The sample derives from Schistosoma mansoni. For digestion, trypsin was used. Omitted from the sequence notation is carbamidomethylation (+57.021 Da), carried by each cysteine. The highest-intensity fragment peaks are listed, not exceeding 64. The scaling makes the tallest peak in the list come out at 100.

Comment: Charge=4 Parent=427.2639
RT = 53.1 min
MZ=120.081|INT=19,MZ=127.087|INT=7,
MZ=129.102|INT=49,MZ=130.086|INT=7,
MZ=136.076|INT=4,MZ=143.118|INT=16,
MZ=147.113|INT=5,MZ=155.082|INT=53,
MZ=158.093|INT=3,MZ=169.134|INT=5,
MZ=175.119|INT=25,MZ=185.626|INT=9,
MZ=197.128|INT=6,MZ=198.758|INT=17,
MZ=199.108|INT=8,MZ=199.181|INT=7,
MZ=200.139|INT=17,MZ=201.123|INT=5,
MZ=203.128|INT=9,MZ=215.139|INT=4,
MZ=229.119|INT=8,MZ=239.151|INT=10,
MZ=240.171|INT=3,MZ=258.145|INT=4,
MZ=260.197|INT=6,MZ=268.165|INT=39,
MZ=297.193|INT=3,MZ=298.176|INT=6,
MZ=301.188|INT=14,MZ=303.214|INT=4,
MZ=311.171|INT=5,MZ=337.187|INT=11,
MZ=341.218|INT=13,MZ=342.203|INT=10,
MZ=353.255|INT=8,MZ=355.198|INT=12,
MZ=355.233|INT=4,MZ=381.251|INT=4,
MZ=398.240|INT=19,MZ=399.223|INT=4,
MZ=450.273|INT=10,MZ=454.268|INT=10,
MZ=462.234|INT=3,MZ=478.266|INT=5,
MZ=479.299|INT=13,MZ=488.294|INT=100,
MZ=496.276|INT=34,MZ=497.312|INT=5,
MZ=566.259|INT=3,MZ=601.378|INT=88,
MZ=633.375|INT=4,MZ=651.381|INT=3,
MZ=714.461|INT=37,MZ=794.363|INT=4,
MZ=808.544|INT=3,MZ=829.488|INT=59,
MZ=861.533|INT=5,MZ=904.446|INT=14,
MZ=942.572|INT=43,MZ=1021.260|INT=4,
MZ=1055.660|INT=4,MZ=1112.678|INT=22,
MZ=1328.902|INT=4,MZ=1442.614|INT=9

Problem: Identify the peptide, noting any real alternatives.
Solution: AKTPVPGLLDIIGQKR [0.99]

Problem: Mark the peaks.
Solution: 175.12 -> y1 +R, 303.21 -> y2 +K, 488.29 -> y4 +GQ, 601.38 -> y5 +I, 714.46 -> y6 +I, 829.49 -> y7 +D, 942.57 -> y8 +L, 1055.66 -> y9 +L, 1112.68 -> y10 +G, 200.14 -> b2 +AK, 301.19 -> b3 +T, 398.24 -> b4 +P, 497.31 -> b5 +V, 651.38 -> b7 +PG, 158.09 -> y1-NH3, 479.30 -> b5-H2O, 633.38 -> b7-H2O, 127.09 -> int(PG-CO), 155.08 -> int(PG), 169.13 -> int(PV-CO), 197.13 -> int(PV), 199.11 -> int(TP), 201.12 -> int(LD-CO), 229.12 -> int(LD), 268.17 -> int(PGL), 298.18 -> int(TPV), 342.20 -> int(LLD), 381.25 -> int(PGLL), 399.22 -> int(GLLD), 496.28 -> int(PGLLD)

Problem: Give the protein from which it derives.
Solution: Golgi resident protein GCP60 (G4M014), residues 69 to 84.

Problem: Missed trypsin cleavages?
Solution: No cut occurred after K2 and K15, so the count is 2.

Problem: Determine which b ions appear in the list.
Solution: b2, b3, b4, b5 and b7.